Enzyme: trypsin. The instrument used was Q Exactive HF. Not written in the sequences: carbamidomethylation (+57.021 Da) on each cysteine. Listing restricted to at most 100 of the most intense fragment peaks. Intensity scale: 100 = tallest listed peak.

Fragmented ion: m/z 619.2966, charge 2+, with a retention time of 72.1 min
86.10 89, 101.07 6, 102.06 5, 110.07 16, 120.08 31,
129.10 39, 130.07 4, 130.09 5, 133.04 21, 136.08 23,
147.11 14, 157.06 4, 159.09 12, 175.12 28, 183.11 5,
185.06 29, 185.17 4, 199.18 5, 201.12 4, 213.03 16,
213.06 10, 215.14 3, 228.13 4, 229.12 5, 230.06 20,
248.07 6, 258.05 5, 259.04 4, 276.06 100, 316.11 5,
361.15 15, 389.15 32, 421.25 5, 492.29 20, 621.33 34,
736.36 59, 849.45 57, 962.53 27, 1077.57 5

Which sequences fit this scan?
CDIIDEAFVR (almost certain, 99%)

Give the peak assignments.
imm. L/I 86.10
imm. E 102.06
imm. F 120.08
a1 133.04
y1 175.12
internal-DI-CO 201.12
internal-DI 229.12
a2 248.07
b2-H2O 258.05
b2 276.06
internal-DEA 316.11
a3 361.15
b3 389.15
y3 421.25
y4 492.29
y5 621.33
y6 736.36
y7 849.45
y8 962.53
y9 1077.57